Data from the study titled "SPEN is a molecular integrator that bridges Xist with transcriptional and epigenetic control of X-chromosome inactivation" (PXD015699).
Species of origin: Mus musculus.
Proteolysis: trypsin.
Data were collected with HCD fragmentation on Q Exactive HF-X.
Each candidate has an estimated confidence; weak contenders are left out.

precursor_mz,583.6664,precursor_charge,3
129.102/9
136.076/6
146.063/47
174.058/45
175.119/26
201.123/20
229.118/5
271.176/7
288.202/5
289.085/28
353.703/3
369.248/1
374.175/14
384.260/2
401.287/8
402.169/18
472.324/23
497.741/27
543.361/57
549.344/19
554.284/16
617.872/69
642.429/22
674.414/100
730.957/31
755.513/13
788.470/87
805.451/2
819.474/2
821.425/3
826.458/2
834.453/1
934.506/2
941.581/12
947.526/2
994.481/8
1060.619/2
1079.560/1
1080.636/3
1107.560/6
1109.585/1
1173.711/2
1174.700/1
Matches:
1) (ac)-MDILHRGELVAAILR, probability 99%
Formula: C77H133N23O21S
Explained intensity: 95%
Peak annotations: 674.414 -> y12^2 | 788.470 -> y14^2 | 617.872 -> y11^2 | 543.361 -> y5 | 146.063 -> a1 | 174.058 -> b1 | 730.957 -> y13^2 | 289.085 -> b2 | 497.741 -> b8^2 | 175.119 -> y1 | 472.324 -> y4 | 642.429 -> y6 | 201.123 -> internal-DI-CO | 549.344 -> y10^2 | 402.169 -> b3 | 554.284 -> b9^2 | 374.175 -> a3 | 755.513 -> y7 | 941.581 -> y9 | 401.287 -> y3 | 994.481 -> b8 | 271.176 -> y2-NH3 | 1107.560 -> b9 | 288.202 -> y2 | 229.118 -> internal-DI | 384.260 -> y3-NH3 | 369.248 -> internal-AAIL | 1079.560 -> a9